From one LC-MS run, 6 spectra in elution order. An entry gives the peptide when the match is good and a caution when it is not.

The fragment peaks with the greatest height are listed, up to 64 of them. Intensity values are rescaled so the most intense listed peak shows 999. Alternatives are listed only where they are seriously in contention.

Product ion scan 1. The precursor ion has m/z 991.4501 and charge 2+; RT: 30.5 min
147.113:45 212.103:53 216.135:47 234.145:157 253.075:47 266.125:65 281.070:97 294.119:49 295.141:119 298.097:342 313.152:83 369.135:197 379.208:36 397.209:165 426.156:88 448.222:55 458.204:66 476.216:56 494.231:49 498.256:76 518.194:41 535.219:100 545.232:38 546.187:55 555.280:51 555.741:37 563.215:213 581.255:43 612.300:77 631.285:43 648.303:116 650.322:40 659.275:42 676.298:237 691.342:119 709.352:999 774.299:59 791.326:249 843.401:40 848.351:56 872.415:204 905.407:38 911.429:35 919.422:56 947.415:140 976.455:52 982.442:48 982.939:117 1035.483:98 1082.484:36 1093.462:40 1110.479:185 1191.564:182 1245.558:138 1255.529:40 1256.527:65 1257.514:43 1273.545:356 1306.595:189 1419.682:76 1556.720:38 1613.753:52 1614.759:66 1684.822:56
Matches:
- C[+57.0215]HAGHLN[+0.9840]GVYYPGGTYSK | firm, 99%
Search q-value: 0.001
Protein match: Fibrinogen gamma chain (FGG, A0A8D1JIK3)
Order not fixed by the main ion series: none
Identified fragments:
* 147.113 = y(1)
* 212.103 = int. PGG
* 216.135 = y(2)-H2O
* 234.145 = y(2)
* 266.125 = int. HAG
* 298.097 = b(2)
* 313.152 = int. PGGT
* 369.135 = b(3)
* 379.208 = int. AGHL
* 397.209 = y(3)
* 426.156 = b(4)
* 476.216 = int. PGGTY
* 498.256 = y(4)
* 535.219 = a(5)
* 555.280 = y(5)
* 555.741 = b(10)^2
* 563.215 = b(5)
* 612.300 = y(6)
* 648.303 = a(6)
* 676.298 = b(6)
* 691.342 = y(7)-H2O
* 709.352 = y(7)
* 774.299 = b(7)-NH3
* 791.326 = b(7)
* 848.351 = b(8)
* 872.415 = y(8)
* 911.429 = y(17)^2
* 919.422 = a(9)
* 947.415 = b(9)
* 982.442 = p-H2O^2
* 982.939 = p-NH3^2
* 1035.483 = y(9)
* 1082.484 = a(10)
* 1093.462 = b(10)-NH3
* 1110.479 = b(10)
* 1191.564 = y(11)
* 1255.529 = b(11)-H2O
* 1256.527 = b(11)-NH3
* 1273.545 = b(11)
* 1306.595 = y(12)
* 1419.682 = y(13)
* 1613.753 = y(15)
* 1614.759 = y(15) iso1

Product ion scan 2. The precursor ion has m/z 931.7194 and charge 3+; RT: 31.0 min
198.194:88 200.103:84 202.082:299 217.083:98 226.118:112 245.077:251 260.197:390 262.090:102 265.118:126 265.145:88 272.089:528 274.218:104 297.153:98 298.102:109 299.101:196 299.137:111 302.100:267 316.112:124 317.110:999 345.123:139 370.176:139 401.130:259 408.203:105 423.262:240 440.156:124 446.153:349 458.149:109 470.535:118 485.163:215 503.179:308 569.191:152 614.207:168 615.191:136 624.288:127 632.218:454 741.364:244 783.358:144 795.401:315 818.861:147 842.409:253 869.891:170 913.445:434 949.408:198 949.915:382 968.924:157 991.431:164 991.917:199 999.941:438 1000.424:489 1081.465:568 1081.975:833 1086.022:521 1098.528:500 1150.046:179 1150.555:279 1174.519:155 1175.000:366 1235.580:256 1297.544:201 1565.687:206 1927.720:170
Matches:
- [+57.0215]-SGDEGEYTC[+57.0215]TASNEHGQATC[+57.0215]SAYLK | fair, 70%
Identified fragments:
* 200.103 = int. QA
* 202.082 = b(2)
* 217.083 = int. DE-CO
* 245.077 = int. DE
* 260.197 = y(2)
* 265.118 = int. YT
* 299.101 = b(3)-H2O
* 302.100 = int. GDE
* 317.110 = b(3)
* 423.262 = y(3)
* 446.153 = b(4)
* 485.163 = b(5)-H2O
* 503.179 = b(5)
* 614.207 = b(6)-H2O
* 632.218 = b(6)
* 741.364 = y(6)
* 783.358 = y(14)^2
* 818.861 = y(15)^2
* 842.409 = y(7)
* 913.445 = y(8)
* 949.408 = y(17)^2
* 949.915 = y(17)^2 iso1
* 991.431 = y(18)-NH3^2
* 999.941 = y(18)^2
* 1081.465 = y(19)^2
* 1081.975 = y(19)^2 iso1
* 1098.528 = y(10)
* 1174.519 = y(21)^2
* 1235.580 = y(11)
* 1565.687 = y(14)

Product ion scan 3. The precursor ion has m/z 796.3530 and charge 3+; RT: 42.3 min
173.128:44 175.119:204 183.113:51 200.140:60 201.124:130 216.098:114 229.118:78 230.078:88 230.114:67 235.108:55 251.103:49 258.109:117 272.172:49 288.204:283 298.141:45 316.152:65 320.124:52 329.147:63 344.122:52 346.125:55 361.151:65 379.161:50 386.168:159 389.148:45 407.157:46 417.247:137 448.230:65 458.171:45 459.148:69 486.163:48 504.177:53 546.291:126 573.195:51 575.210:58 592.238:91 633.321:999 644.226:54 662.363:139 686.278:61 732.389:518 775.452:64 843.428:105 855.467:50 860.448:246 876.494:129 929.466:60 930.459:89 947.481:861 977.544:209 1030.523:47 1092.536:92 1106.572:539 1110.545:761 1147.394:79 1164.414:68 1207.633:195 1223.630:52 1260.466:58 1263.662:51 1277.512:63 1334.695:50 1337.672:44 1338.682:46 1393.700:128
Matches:
- GDFSNANN[+0.9840]NDNIYSQVSEELR | speculative, 35%
- GDFSNANNN[+0.9840]DNIYSQVSEELR | speculative, 30%
- GDFSNAN[+0.9840]NNDNIYSQVSEELR | speculative, 30%
Same sequence; the site is what is uncertain.
Identified fragments, taking the likeliest candidate:
* 175.119 = y(1)
* 216.098 = int. SQ
* 230.078 = int. NN[+0.9840]
* 235.108 = int. FS
* 251.103 = int. YS
* 288.204 = y(2)
* 298.141 = int. VSE-H2O
* 316.152 = int. VSE
* 320.124 = b(3)
* 344.122 = int. NN[+0.9840]N
* 346.125 = int. SEE
* 379.161 = a(4)
* 389.148 = b(4)-H2O
* 407.157 = b(4)
* 417.247 = y(3)
* 459.148 = int. NN[+0.9840]ND
* 504.177 = b(5)-NH3
* 546.291 = y(4)
* 575.210 = b(6)-NH3
* 592.238 = b(6)
* 633.321 = y(5)
* 732.389 = y(6)
* 843.428 = y(7)-NH3
* 860.448 = y(7)
* 929.466 = y(8)-H2O
* 930.459 = y(8)-NH3
* 947.481 = y(8)
* 1092.536 = y(9)-H2O
* 1110.545 = y(9)
* 1147.394 = b(11)-NH3
* 1164.414 = b(11)
* 1223.630 = y(10)
* 1277.512 = b(12)
* 1337.672 = y(11)
* 1338.682 = y(11) iso1

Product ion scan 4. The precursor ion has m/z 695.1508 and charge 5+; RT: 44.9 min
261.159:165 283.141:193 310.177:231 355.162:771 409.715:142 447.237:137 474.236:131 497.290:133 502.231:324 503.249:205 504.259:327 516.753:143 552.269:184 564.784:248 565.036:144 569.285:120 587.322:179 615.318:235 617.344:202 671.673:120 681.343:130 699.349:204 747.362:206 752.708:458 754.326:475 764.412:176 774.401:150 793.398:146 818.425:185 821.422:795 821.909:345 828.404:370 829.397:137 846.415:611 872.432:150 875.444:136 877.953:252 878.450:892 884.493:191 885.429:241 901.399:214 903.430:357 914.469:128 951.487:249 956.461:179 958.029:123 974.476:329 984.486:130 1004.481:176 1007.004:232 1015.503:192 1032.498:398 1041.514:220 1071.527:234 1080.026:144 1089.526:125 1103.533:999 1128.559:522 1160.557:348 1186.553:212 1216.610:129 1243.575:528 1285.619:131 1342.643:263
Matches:
- FLVHDSFWALPEQFLGNKVDSYGGFLH[+57.0215]YK | fair, 70%
Identified fragments:
* 261.159 = b(2)
* 310.177 = y(2)
* 355.162 = int. PEQ
* 497.290 = b(4)
* 502.231 = int. PEQF
* 504.259 = y(3)
* 516.753 = b(8)^2
* 552.269 = b(9)^2
* 564.784 = y(9)^2
* 615.318 = int. PEQFL
* 617.344 = y(4)
* 681.343 = b(6)-H2O
* 699.349 = b(6)
* 752.708 = y(19)^3
* 764.412 = y(5)
* 818.425 = a(7)
* 821.422 = y(6)
* 828.404 = b(7)-H2O
* 846.415 = b(7)
* 877.953 = y(15)^2
* 878.450 = y(7)
* 903.430 = b(24)^3
* 951.487 = y(16)^2
* 1007.004 = y(17)-NH3^2
* 1015.503 = y(17)^2
* 1032.498 = b(8)
* 1041.514 = y(8)
* 1071.527 = y(18)-NH3^2
* 1080.026 = y(18)^2
* 1103.533 = b(9)
* 1128.559 = y(9)
* 1216.610 = b(10)
* 1243.575 = y(10)
* 1342.643 = y(11)

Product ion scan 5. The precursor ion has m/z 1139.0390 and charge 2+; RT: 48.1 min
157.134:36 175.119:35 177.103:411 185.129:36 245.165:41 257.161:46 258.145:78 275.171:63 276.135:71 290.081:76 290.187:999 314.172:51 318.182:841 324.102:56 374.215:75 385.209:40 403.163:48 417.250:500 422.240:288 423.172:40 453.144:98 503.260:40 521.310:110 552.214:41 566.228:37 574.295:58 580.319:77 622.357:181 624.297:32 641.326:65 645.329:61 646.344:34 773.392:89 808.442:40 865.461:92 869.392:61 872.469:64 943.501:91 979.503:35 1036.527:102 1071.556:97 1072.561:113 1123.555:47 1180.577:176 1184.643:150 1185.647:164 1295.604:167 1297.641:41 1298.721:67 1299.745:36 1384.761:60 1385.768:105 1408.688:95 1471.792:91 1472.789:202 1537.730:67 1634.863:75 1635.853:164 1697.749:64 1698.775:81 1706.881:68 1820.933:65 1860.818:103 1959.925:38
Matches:
- [+57.0215]-FLVYC[+57.0215]EIDGSGNGWTVFQK | fair, 75%
Identified fragments:
* 177.103 = a(1)
* 257.161 = y(2)-H2O
* 258.145 = y(2)-NH3
* 275.171 = y(2)
* 276.135 = int. FQ
* 290.081 = int. C[+57.0215]E
* 290.187 = a(2)
* 318.182 = b(2)
* 324.102 = int. YC[+57.0215]
* 403.163 = int. C[+57.0215]EI
* 417.250 = b(3)
* 422.240 = y(3)
* 423.172 = int. VYC[+57.0215]
* 453.144 = int. YC[+57.0215]E
* 521.310 = y(4)
* 552.214 = int. VYC[+57.0215]E
* 566.228 = int. YC[+57.0215]EI
* 580.319 = b(4)
* 622.357 = y(5)
* 808.442 = y(6)
* 865.461 = y(7)
* 869.392 = b(6)
* 979.503 = y(8)
* 1036.527 = y(9)
* 1123.555 = y(10)
* 1180.577 = y(11)
* 1295.604 = y(12)
* 1408.688 = y(13)
* 1537.730 = y(14)
* 1697.749 = y(15)
* 1860.818 = y(16)

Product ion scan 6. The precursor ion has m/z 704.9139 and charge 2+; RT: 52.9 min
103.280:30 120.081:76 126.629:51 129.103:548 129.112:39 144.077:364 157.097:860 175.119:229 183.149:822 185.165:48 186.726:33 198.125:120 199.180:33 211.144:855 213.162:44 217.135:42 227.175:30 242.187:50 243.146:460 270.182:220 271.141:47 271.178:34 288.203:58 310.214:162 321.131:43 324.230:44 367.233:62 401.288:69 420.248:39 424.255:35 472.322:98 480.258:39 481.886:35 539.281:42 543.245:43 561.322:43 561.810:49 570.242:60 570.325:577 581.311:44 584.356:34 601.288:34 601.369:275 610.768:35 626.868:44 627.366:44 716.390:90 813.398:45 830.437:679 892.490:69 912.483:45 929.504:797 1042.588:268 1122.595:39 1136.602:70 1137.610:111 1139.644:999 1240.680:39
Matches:
- [+43.0058]-LLPLVNDEALIR | good, 85%
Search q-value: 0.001
Order not fixed by the main ion series: none
Identified fragments:
* 129.103 = a(1)
* 129.112 = immonium R
* 157.097 = b(1)
* 175.119 = y(1)
* 183.149 = int. LP-CO
* 185.165 = int. LV-CO
* 199.180 = int. LI-CO
* 211.144 = int. LP
* 213.162 = int. LV
* 227.175 = int. LI
* 242.187 = a(2)
* 270.182 = b(2)
* 271.178 = y(2)-NH3
* 288.203 = y(2)
* 310.214 = int. PLV
* 324.230 = int. LPL
* 367.233 = b(3)
* 401.288 = y(3)
* 424.255 = int. PLVN
* 472.322 = y(4)
* 539.281 = int. PLVND
* 561.322 = y(10)-H2O^2
* 561.810 = y(10)-NH3^2
* 570.325 = y(10)^2
* 601.369 = y(5)
* 626.868 = y(11)^2
* 627.366 = y(11)^2 iso1
* 716.390 = y(6)
* 830.437 = y(7)
* 912.483 = y(8)-NH3
* 929.504 = y(8)
* 1042.588 = y(9)
* 1139.644 = y(10)

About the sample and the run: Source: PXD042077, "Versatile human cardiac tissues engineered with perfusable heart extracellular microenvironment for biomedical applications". Organism of origin: Sus scrofa domesticus. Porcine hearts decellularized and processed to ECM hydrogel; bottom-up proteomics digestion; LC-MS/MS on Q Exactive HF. Recorded for this sample: material: decellularized heart extracellular matrix hydrogel. The digestion used trypsin. Instrument: Q Exactive HF (fragmentation by HCD).